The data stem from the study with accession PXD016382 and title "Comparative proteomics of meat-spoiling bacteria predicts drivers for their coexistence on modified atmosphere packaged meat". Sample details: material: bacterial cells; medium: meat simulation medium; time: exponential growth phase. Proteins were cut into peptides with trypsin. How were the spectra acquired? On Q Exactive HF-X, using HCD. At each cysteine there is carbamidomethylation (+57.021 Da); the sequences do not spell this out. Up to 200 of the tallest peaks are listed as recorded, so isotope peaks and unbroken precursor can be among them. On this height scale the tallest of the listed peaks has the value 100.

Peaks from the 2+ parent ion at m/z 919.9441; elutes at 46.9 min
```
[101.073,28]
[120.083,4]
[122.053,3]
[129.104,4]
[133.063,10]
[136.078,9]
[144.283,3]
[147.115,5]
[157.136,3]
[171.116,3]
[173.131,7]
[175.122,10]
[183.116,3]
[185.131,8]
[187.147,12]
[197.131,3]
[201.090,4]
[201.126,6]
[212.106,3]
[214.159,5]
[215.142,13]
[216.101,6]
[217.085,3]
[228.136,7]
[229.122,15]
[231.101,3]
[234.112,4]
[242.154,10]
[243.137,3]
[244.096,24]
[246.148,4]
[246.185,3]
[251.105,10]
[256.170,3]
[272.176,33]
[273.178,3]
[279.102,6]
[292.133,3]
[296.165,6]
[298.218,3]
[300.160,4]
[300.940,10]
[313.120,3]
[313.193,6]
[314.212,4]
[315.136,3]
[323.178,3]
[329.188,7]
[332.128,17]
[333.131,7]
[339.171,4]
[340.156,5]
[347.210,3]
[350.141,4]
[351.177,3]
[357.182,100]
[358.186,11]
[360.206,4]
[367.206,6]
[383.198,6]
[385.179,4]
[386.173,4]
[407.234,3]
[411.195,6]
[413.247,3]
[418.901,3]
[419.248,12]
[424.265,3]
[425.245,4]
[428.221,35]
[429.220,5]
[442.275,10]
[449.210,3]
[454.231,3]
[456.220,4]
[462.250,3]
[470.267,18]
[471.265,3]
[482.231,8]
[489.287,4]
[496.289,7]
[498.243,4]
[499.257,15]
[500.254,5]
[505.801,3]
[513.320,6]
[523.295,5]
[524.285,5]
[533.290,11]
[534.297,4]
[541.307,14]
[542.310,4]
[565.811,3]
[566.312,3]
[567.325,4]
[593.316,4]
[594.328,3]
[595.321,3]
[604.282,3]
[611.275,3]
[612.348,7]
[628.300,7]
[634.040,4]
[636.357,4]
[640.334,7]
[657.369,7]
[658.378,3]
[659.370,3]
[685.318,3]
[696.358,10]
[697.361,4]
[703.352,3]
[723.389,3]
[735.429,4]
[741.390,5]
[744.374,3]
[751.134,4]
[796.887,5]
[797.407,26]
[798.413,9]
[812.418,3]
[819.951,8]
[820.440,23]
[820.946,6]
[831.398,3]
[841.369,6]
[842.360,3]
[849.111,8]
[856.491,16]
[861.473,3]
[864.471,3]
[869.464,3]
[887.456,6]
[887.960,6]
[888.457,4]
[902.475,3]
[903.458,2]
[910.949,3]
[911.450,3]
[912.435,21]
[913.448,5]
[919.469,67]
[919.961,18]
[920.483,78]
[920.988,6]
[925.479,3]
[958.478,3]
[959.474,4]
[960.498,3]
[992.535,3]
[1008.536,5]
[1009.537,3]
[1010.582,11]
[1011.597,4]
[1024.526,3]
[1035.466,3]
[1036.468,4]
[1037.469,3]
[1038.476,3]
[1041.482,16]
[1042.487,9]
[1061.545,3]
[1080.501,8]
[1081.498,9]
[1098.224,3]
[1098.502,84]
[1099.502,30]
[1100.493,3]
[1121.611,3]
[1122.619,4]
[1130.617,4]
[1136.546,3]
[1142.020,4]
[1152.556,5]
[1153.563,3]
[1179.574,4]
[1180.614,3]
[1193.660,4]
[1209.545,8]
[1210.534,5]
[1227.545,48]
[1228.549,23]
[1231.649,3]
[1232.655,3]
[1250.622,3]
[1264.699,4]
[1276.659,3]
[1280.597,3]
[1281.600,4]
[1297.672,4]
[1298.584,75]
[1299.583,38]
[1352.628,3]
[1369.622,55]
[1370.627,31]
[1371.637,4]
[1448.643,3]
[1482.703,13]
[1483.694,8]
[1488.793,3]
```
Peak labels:
101.073  immonium Q
120.083  immonium F
136.078  immonium Y
157.136  LA-CO internal
175.122  y_1+
185.131  LA internal
201.090  AE internal
201.126  a_2+
214.159  QL-CO internal
216.101  DQ-CO internal
217.085  DT internal
229.122  b_2+
242.154  QL internal
244.096  DQ internal
256.170  LAA internal
272.176  y_2+
273.178  y_2+ 13C
313.193  QLA internal
329.188  a_3+
339.171  b_3-H2O+
340.156  b_3-NH3+
357.182  b_3+
358.186  b_3+ 13C
419.248  y_3+
428.221  DQLA internal
442.275  a_4+
470.267  b_4+
523.295  b_5-H2O+
524.285  b_5-NH3+
533.290  y_4+
534.297  y_4+ 13C
541.307  b_5+
542.310  b_5+ 13C
594.328  b_6-H2O+
595.321  b_6-NH3+
612.348  b_6+
685.318  y_12++
696.358  y_5+
697.361  y_5+ 13C
741.390  b_7+
796.887  y_14-H2O++
797.407  y_6+
798.413  y_6+ 13C
912.435  y_7+
1041.482  y_8+
1042.487  y_8+ 13C
1080.501  y_9-H2O+
1081.498  y_9-H2O+ 13C
1098.502  y_9+
1099.502  y_9+ 13C
1209.545  y_10-H2O+
1227.545  y_10+
1228.549  y_10+ 13C
1298.584  y_11+
1299.583  y_11+ 13C
1369.622  y_12+
1370.627  y_12+ 13C
1371.637  y_12+ 13C2
1482.703  y_13+
1483.694  y_13+ 13C
Match: IDQLAAEGEDTYNFPR
Reliability: 0.99
Elemental formula: C80H119N21O29
Mass error: +13.8 ppm
Explained intensity: 55%
Source protein: tRNA N6-adenosine threonylcarbamoyltransferase (tsaD, A0A1D2LWQ3)
Protein positions: 186-201
Taxon: Brochothrix thermosphacta
Residues the ladder does not order: I1-D2